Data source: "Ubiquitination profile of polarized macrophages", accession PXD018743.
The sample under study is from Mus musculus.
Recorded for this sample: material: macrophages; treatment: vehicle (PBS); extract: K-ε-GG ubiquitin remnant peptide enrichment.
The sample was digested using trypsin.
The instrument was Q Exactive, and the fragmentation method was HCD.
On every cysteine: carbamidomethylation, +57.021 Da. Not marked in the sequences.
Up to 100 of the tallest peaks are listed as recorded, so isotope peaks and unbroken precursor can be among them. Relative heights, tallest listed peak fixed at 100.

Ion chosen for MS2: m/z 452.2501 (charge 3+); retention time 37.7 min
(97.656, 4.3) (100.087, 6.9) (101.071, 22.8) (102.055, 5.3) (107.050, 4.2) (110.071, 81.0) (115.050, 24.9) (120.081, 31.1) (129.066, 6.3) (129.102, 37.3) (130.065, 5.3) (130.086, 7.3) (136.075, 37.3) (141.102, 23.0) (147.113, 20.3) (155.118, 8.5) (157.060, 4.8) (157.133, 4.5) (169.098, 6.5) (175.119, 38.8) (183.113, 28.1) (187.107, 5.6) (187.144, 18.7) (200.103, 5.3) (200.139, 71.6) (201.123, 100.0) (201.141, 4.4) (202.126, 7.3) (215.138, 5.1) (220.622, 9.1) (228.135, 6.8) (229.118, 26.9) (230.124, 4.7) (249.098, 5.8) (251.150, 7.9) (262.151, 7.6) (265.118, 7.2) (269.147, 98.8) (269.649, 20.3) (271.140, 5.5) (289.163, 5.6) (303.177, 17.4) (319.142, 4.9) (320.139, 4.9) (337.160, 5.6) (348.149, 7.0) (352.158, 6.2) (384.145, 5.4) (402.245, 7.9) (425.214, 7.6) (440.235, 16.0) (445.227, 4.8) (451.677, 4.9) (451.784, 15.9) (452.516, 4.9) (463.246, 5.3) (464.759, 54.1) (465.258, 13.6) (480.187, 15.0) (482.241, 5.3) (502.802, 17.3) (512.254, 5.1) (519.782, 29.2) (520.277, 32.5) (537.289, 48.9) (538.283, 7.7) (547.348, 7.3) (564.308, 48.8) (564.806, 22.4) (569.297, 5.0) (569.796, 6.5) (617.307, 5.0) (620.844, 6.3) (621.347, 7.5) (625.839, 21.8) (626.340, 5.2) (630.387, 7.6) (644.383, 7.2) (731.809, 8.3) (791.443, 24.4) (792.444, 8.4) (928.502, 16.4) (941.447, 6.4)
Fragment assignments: 101.071 imm Q; 110.071 imm H; 120.081 imm F; 175.119 y1; 200.139 a2; 201.141 a2 M+1; 228.135 b2; 289.163 y2; 337.160 int. AQH; 402.245 y3; 464.759 y6++; 465.258 y6++ M+1; 520.277 y7-NH3++; 564.308 y8++; 564.806 y8++ M+1; 620.844 y9++; 621.347 y9++ M+1; 644.383 y4; 791.443 y5; 792.444 y5 M+1; 928.502 y6
Candidate peptides:
1. NLAQHFK[GG]INR (99%)
Modifications: a diglycine remnant of ubiquitin on K7
Elemental formula: C59H95N21O16
Intensity explained: 37%
Bonds covered: 8 of 9
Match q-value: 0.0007
Organism: Mus musculus
Measured neutral mass: 1353.728 Da
Order not fixed by the main ion series: A3-Q4